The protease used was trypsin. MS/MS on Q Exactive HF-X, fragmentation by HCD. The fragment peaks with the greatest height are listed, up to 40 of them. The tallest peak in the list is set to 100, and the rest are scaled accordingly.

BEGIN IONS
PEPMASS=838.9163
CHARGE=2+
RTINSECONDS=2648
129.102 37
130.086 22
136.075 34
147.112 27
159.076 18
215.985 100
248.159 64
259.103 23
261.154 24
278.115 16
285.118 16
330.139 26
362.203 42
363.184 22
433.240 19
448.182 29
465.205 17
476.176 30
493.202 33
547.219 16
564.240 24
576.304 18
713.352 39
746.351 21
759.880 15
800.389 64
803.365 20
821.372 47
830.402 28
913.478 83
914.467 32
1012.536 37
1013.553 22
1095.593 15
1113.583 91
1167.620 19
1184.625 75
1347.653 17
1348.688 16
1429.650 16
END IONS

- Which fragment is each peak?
  147.112,y1
248.159,y2
363.184,y3
576.304,y5
713.352,y6
800.389,y7
913.478,y8
1012.536,y9
1113.583,y10
1184.625,y11
759.880,y14 2+
159.076,b2
330.139,b4
493.202,b5
564.240,b6
1429.650,b14
129.102,y1-H2O
130.086,y1-NH3
476.176,b5-NH3
547.219,b6-NH3
746.351,b8-H2O
465.205,a5
830.402,precursor-NH3 2+
259.103,SGN internal
278.115,NY internal
136.075,imm. Y

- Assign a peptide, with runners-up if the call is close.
  ASGNYATVISHNVDTK
ID confidence: very strong, 99%